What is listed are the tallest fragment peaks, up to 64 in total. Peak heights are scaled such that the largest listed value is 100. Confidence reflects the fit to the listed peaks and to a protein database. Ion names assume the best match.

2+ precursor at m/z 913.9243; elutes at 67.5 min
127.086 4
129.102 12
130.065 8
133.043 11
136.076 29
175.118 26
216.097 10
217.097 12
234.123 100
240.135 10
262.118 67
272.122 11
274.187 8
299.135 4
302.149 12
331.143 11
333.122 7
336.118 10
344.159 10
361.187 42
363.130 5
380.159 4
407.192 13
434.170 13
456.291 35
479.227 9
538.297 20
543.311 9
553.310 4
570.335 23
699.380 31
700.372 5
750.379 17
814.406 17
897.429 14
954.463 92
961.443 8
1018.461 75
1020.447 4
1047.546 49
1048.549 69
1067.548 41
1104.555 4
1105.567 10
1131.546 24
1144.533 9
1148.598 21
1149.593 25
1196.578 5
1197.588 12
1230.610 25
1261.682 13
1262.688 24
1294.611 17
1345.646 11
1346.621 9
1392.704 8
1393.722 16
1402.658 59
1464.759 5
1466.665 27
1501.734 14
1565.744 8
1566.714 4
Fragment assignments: a2 at 234.12; y9-CH4SO at 954.46; y9 at 1018.46; b2 at 262.12; y13-CH4SO at 1402.66; b3 at 361.19; y10-CH4SO at 1067.55; y4 at 456.29; y6 at 699.38; imm(Y) at 136.08; y13 at 1466.67; y1 at 175.12; y11-CH4SO at 1230.61; y10 at 1131.55; y5 at 570.34; y7 at 814.41; y11 at 1294.61; y14-CH4SO at 1501.73; y12-CH4SO at 1345.65; VGD internal at 272.12; GDY internal at 336.12; b3-NH3 at 344.16; y8 at 961.44; y5-NH3 at 553.31
Suggested sequence: NFVGDYIGM(+15.99)DENPALR
Reliability: 99%
Other possibilities: none close
PTMs: oxidation on M9
Chemical formula: C79H119N21O27S
Monoisotopic mass: 1825.8305 Da
Mass error: +1.9 ppm
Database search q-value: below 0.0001
Organism: Dreissena polymorpha
Another precursor seems to contribute: TNM(+15.99)AMLTPSIPDYTVR/2 at m/z 913.44, with b2 at 216.10; y2 at 274.19; b4 at 434.17; y4 at 538.30; y6 at 750.38; y9 at 1047.55; y10 at 1148.60; y11 at 1261.68

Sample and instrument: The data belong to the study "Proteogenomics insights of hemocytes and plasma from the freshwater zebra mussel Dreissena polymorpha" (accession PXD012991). The specimen is from Dreissena polymorpha. The digestion used trypsin. Spectra were acquired on Q Exactive.